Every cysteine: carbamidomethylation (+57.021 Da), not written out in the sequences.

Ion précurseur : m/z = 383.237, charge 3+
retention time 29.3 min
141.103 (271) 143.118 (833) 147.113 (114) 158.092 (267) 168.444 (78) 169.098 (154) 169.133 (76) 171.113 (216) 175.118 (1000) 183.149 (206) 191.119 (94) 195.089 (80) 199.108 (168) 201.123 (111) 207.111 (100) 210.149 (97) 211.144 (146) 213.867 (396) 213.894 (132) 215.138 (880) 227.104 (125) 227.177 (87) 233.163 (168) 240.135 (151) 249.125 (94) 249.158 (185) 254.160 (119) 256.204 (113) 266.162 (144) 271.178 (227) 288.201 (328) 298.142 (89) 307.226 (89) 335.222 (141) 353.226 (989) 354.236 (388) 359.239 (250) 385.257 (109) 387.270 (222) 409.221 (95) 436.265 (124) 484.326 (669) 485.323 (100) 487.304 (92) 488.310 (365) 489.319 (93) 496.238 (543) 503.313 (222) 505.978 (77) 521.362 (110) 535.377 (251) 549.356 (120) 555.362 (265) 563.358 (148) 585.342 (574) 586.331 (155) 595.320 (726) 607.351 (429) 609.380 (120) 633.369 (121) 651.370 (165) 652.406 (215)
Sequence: RPVPIPEAIR
Confidence: firm
Other candidates: none found
Modified residues: none; Calculated mass: 1146.6873 Da; Backbone bonds with an ion: 6 of 9; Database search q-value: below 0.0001
Assigned peaks: 175.118: y_1, 288.201: y_2, 359.239: y_3, 585.342: y_5, 254.160: b_2, 353.226: b_3, 563.358: b_5, 487.304: b_9 2+, 158.092: y_1-NH3, 271.178: y_2-NH3, 335.222: b_3-H2O

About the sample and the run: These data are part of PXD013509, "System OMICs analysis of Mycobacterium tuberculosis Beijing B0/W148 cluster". The biological material was derived from Mycobacterium tuberculosis. Recorded for this sample: material: cells; medium: Middlebrook 7H9 with OADC; extract: whole-cell lysate, in-gel trypsin digest. The proteins were cleaved with trypsin. Instrument of acquisition: Q Exactive.